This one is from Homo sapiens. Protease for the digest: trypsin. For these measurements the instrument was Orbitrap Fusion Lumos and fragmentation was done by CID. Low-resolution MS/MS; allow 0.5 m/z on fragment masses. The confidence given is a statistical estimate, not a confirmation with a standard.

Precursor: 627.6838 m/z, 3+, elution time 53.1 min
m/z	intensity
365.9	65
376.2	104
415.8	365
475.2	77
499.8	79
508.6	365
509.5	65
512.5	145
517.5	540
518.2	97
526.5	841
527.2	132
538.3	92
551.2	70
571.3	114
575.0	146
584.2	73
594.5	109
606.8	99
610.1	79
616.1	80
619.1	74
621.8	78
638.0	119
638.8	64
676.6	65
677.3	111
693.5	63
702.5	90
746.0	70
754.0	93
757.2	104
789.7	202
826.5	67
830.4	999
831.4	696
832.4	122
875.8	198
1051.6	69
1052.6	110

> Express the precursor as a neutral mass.
Evaluating 3 × (m/z − 1.00728) gives 1880.030 Da.

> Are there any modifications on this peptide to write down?
Yes. On the peptide: a TMT 6/10/11-plex tag on K8 and a TMT 6/10/11-plex tag on K13.

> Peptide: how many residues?
The peptide has 13 residues.

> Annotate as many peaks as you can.
376.2 y1, 415.8 y5++, 475.2 y2, 517.5 b8-H2O++, 526.5 b8++, 575.0 b9++, 594.5 y6++, 621.8 p-H2O+++, 638.0 y7++, 693.5 y8-H2O++, 702.5 y8++, 746.0 y9++, 789.7 y10++, 830.4 y5, 1051.6 b8

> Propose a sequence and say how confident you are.
FGVSSESK[TMT6plex]PEEVK[TMT6plex], secure, 99%